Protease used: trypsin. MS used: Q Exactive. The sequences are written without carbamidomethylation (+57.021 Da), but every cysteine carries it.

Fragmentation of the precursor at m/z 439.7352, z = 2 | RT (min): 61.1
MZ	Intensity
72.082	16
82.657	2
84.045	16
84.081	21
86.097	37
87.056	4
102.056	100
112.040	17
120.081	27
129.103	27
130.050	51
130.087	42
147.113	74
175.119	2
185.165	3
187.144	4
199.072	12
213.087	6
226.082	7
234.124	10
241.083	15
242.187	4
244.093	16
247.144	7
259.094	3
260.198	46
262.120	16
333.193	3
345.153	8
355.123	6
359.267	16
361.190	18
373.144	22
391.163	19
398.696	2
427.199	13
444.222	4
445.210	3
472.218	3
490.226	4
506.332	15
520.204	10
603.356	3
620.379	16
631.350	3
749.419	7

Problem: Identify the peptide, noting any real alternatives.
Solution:
1. EENFVLK 99%

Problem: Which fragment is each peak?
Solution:
72.082 → imm V
84.045 → imm E-H2O
84.081 → imm K-NH3
86.097 → imm L/I
87.056 → imm N
102.056 → a1
120.081 → imm F
129.103 → y1-H2O
130.087 → y1-NH3
147.113 → y1
226.082 → int(EN-H2O)
234.124 → int(NF-CO)
241.083 → b2-H2O
242.187 → y2-H2O
244.093 → int(EN)
247.144 → int(FV)
259.094 → b2
260.198 → y2
262.120 → int(NF)
355.123 → b3-H2O
359.267 → y3
361.190 → int(NFV)
391.163 → int(ENF)
506.332 → y4
520.204 → b4
603.356 → y5-NH3
620.379 → y5
749.419 → y6

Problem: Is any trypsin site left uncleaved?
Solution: Missed sites: 0.

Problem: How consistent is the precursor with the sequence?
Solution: theoretical_mz=439.7345; error=+1.5 ppm.

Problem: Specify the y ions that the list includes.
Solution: y1, y2, y3, y4, y5 and y6.